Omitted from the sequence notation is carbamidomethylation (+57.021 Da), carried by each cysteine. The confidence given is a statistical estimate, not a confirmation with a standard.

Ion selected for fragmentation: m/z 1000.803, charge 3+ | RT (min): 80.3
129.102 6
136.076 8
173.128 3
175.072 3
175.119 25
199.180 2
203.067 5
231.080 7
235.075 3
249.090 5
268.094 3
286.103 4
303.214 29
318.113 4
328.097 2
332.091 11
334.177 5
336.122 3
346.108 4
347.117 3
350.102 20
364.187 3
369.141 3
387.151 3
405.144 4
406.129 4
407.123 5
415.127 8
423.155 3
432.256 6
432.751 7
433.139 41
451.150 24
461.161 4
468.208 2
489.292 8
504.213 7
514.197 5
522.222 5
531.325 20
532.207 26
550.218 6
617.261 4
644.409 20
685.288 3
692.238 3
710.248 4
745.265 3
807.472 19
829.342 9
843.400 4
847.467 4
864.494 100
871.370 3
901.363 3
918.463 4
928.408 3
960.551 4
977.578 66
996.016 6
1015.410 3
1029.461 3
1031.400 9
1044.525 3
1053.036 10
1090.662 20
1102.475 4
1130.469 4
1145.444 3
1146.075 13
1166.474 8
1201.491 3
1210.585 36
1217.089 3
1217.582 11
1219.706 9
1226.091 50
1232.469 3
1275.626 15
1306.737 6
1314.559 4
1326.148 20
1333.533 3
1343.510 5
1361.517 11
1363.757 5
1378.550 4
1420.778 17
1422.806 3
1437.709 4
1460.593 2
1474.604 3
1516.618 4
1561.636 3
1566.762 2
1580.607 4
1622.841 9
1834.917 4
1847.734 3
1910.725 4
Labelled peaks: y1 175.12, y2 303.21, y3 432.26, y4 531.33, y5 644.41, y6 807.47, y7 864.49, y7²⁺ 432.75, y8 977.58, y8²⁺ 489.29, y9 1090.66, y10 1219.71, y11 1306.74, y12 1363.76, y13 1420.78, y15 1622.84, y17 1834.92, y18²⁺ 996.02, y19²⁺ 1053.04, y20²⁺ 1146.08, y21²⁺ 1226.09, y22²⁺ 1275.63, y23²⁺ 1326.15, b2 203.07, b3 350.10, b4 451.15, b5 550.22, b6 710.25, b9 1166.47, b11 1378.55, b13 1580.61, b17 1910.73, y7-NH3 847.47, y8-NH3 960.55, y19-NH3²⁺ 1044.53, y21-H2O²⁺ 1217.09, y21-NH3²⁺ 1217.58, b3-CH4SO 286.10, b3-H2O 332.09, b4-CH4SO 387.15, b4-H2O 433.14, b5-H2O 532.21, b6-H2O 692.24, b9-CH4SO 1102.48, b11-CH4SO 1314.56, b11-NH3 1361.52, b13-CH4SO 1516.62, a2 175.07, a4 423.16, a5 522.22, internal M(+15.99)T-H2O 231.08, internal SM(+15.99) 235.08, internal M(+15.99)T 249.09, internal SM(+15.99)T-H2O 318.11, internal IGY 334.18, internal SM(+15.99)T 336.12, internal CW 347.12, internal CWN 461.16, internal CWNR 617.26, Y immonium 136.08
Top hit: DSM(+15.99)TVCWNRPDSDGGSEIIGYIVEKR (almost certain)
Formula: C126H198N36O45S2
From protein: Titin (TTN, Q8WZ42)
Location: 24760-24785
Order taken from the database: D1-S2, P10-D11, S12-D13

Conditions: The sample derives from Homo sapiens. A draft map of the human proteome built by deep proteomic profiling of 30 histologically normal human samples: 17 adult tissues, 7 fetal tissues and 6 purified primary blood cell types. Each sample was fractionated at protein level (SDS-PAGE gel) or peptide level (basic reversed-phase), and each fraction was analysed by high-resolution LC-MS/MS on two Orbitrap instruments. Sample conditions: clinical group: histologically normal; time: fetal; material: heart; extract: basic reversed-phase peptide fractionation; method: basic reversed-phase fractionation, LTQ Orbitrap Elite; fraction: 06. Peptides were produced with trypsin as the protease. For these spectra the fragmentation method was HCD.